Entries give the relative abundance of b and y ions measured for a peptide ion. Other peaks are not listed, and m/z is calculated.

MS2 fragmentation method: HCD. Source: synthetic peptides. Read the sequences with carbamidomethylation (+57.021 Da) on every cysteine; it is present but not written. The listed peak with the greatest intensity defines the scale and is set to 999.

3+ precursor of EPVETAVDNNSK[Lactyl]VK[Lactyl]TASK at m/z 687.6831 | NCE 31
147.113	459	y1
227.103	148	b2
234.145	337	y2
303.676	67	y5(2+)
305.182	230	y3
326.171	190	b3
353.211	73	y6(2+)
406.230	513	y4
453.269	42	y7(2+)
455.214	83	b4
496.785	46	y8(2+)
553.806	44	y9(2+)
556.261	116	b5
606.346	859	y5
627.298	224	b6
678.818	183	b12(2+)
705.414	999	y6
717.875	34	y12(2+)
726.367	95	b7
841.394	78	b8
905.530	345	y7
914.452	15	b16(2+)
955.437	125	b9
992.562	259	y8
1106.605	16	y9
1156.512	18	b11
1335.675	45	y11
1434.743	9	y12
1455.696	19	b13

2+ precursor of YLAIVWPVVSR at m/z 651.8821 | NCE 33
175.119	143	y1
262.151	38	y2
277.155	845	b2
279.174	42	y5(2+)
348.192	722	b3
361.219	25	y3
372.214	21	y6(2+)
460.288	28	y4
461.276	67	b4
557.341	705	y5
743.420	905	y6
746.424	23	b6
842.488	999	y7
843.476	482	b7
955.572	414	y8
1026.609	785	y9
1139.693	32	y10

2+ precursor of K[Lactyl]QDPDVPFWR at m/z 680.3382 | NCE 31
175.119	999	y1
329.182	97	b2
361.198	30	y2
444.209	136	b3
508.267	32	y3
516.251	23	y8(2+)
541.262	11	b4
605.319	189	y4
704.388	181	y5
755.357	14	b6
916.468	351	y7
1031.495	100	y8
1159.553	34	y9

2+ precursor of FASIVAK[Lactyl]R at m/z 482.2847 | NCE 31
175.119	272	y1
219.113	575	b2
273.174	58	y4(2+)
306.145	213	b3
329.716	24	y5(2+)
373.232	122	y6(2+)
375.235	86	y2
395.229	1	b7(2+)
419.229	29	b4
446.272	473	y3
518.297	11	b5
545.341	954	y4
658.425	247	y5
745.457	999	y6
816.494	222	y7

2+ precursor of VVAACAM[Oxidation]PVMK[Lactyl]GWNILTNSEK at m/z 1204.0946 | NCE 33
147.113	227	y1
199.144	356	b2
270.181	697	b3
341.218	471	b4
363.187	275	y3
477.230	306	y4
578.278	880	y5
691.362	759	y6
804.446	425	y7
918.489	490	y8
1161.590	999	y10
1361.706	517	y11
1492.746	384	y12
1688.868	852	y14

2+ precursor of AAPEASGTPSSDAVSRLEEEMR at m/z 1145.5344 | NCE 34
175.119	594	y1
240.134	42	b3
306.159	999	y2
369.177	113	b4
435.202	329	y3
440.214	130	b5
564.245	245	y4
693.287	116	y5
803.380	222	y14(2+)
806.371	153	y6
882.415	167	y16(2+)
925.931	89	y17(2+)
961.450	421	y18(2+)
1071.459	118	b12
1074.497	471	y20(2+)
1110.016	106	y21(2+)
1219.610	571	y10
1726.824	87	b18
1855.867	68	b19
1984.909	155	b20